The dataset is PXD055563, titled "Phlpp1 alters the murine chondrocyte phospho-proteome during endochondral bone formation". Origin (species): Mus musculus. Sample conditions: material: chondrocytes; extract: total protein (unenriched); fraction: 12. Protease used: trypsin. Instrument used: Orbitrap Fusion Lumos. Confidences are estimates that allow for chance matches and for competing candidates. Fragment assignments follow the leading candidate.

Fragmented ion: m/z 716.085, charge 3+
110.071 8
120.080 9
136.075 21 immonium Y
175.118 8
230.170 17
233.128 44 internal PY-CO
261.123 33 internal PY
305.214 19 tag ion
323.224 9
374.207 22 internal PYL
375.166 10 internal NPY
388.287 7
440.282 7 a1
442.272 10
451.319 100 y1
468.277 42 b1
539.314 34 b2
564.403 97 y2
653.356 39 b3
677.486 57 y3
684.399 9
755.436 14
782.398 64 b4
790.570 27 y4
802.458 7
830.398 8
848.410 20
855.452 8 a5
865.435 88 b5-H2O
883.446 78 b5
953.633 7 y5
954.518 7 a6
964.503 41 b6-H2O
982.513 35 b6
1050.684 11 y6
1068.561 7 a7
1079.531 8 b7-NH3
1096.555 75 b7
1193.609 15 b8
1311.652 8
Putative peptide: [TMTpro]-YANETVNPYLIIK[TMTpro]
Confidence: very high
Lower-ranked matches: none
Modified residues: a TMTpro tag on the N-terminus and a TMTpro tag on K13; Share of listed intensity explained: 88%; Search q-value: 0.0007; Organism: Mus musculus